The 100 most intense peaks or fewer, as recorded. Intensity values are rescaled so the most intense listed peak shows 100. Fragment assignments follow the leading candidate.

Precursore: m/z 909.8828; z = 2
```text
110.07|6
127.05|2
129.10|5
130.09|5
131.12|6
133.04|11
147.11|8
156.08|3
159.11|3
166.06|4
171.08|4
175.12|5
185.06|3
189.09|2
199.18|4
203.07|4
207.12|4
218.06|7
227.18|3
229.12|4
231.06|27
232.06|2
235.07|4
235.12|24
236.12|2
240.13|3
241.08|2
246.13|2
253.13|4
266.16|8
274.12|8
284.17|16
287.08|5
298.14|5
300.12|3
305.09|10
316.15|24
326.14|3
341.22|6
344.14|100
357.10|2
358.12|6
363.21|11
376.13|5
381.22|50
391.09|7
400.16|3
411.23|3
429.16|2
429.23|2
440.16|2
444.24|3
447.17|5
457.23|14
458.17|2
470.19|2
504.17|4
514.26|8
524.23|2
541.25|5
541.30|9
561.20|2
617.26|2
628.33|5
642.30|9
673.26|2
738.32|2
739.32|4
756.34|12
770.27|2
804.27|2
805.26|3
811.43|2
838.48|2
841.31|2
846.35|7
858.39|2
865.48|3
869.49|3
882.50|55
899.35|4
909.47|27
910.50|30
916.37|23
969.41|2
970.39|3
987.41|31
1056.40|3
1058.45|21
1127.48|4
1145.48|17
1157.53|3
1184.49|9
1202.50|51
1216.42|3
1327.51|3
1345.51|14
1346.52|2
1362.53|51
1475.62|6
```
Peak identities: 147.11 -> y1+; 284.17 -> y2+; 381.22 -> y3+; 642.30 -> y5+; 756.34 -> y6+; 916.37 -> y7+; 987.41 -> y8+; 1058.45 -> y9+; 1145.48 -> y10+; 1202.50 -> y11+; 1362.53 -> y12+; 1475.62 -> y13+; 231.06 -> b2+; 344.14 -> b3+; 457.23 -> b4+; 617.26 -> b5+; 129.10 -> y1-H2O+; 130.09 -> y1-NH3+; 266.16 -> y2-H2O+; 363.21 -> y3-H2O+; 524.23 -> y4-NH3+; 739.32 -> y6-NH3+; 899.35 -> y7-NH3+; 1127.48 -> y10-H2O+; 1184.49 -> y11-H2O+; 1345.51 -> y12-NH3+; 673.26 -> y12-NH3++; 326.14 -> b3-H2O+; 203.07 -> a2+; 316.15 -> a3+; 429.23 -> a4+; 199.18 -> internal LL-CO; 207.12 -> internal PH-CO; 218.06 -> internal C(cam)G; 227.18 -> internal LL; 229.12 -> internal DL; 235.12 -> internal PH; 246.13 -> internal LC(cam)-CO; 274.12 -> internal LC(cam); 287.08 -> internal C(cam)GS-H2O; 305.09 -> internal C(cam)GS; 358.12 -> internal C(cam)NT-H2O; 376.13 -> internal C(cam)NT; 447.17 -> internal AC(cam)NT; 110.07 -> immonium H; 133.04 -> immonium C(cam); 232.06 -> b2+ isotope; 236.12 -> internal PH isotope; 1346.52 -> y12-NH3+ isotope
Proposed sequence: DDLLC(cam)GSAAC(cam)NTC(cam)PHK - firm
PTMs: carbamidomethylation on C5, carbamidomethylation on C10 and carbamidomethylation on C13; Molecular formula: C71H115N23O27S3; Theoretical neutral mass: 1817.7495 Da; Intensity explained: 70%; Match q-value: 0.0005

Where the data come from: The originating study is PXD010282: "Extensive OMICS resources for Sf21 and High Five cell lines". The study covers Spodoptera frugiperda and Trichoplusia ni. Sample conditions: strain: Sf21; material: cells; extract: tryptic peptides, high pH reversed-phase prefractionated; method: MaxQuant Andromeda peak list, HCD FTMS. Digest: trypsin. The software merged each recognised isotope cluster into one peak at charge 1.